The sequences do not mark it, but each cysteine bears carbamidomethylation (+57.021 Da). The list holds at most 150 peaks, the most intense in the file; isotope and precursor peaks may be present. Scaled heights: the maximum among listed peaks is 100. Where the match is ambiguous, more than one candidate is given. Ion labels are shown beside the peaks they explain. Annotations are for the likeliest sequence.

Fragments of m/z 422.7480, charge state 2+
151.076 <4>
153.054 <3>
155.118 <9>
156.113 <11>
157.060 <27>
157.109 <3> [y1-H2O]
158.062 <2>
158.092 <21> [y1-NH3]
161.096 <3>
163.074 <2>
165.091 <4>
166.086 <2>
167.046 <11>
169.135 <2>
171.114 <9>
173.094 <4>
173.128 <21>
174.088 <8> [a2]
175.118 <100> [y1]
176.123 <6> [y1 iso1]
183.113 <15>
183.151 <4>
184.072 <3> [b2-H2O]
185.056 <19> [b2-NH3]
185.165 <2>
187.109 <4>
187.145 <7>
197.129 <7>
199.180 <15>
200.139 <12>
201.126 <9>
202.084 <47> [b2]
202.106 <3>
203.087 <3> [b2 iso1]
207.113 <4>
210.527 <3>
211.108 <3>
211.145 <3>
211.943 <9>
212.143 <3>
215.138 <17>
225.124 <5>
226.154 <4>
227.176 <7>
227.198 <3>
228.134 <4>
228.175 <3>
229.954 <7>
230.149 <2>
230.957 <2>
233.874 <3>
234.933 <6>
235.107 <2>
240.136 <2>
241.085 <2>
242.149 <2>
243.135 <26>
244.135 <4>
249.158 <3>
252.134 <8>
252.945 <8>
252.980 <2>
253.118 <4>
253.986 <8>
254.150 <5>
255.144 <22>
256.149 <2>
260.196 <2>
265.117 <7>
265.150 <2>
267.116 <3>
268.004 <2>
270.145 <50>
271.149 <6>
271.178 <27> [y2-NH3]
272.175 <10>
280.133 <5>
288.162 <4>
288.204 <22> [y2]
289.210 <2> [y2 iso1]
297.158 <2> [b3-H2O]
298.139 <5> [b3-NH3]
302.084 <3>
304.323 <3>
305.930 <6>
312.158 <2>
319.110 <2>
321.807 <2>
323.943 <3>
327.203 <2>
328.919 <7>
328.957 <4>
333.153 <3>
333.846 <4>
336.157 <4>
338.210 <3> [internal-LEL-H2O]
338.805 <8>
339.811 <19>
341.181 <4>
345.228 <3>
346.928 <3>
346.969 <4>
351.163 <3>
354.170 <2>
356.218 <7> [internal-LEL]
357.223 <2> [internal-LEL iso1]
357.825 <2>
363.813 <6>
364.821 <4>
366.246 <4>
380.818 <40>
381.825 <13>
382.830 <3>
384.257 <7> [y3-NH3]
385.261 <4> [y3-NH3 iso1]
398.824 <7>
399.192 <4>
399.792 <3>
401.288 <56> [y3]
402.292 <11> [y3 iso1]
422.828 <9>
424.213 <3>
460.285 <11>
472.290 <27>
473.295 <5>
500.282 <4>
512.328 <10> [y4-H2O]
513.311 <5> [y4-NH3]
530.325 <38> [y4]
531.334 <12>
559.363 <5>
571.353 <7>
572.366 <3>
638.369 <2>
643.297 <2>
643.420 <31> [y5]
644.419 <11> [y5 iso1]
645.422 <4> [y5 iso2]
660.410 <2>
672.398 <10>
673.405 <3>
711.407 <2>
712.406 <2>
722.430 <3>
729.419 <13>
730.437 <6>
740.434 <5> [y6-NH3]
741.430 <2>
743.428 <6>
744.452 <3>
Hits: {"SNLELLR": "98%"}
Elemental formula: C36H65N11O12; Mass error: +0.0 ppm; Bond coverage: 5 of 6; Neutral mass: 843.481 Da; Order not shown by the fragments: S1-N2

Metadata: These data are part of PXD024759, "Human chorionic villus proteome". Species sampled: Homo sapiens. Experimental condition: material: chorionic villus. The peptides result from digestion with trypsin. Mass spectrometer: Q Exactive.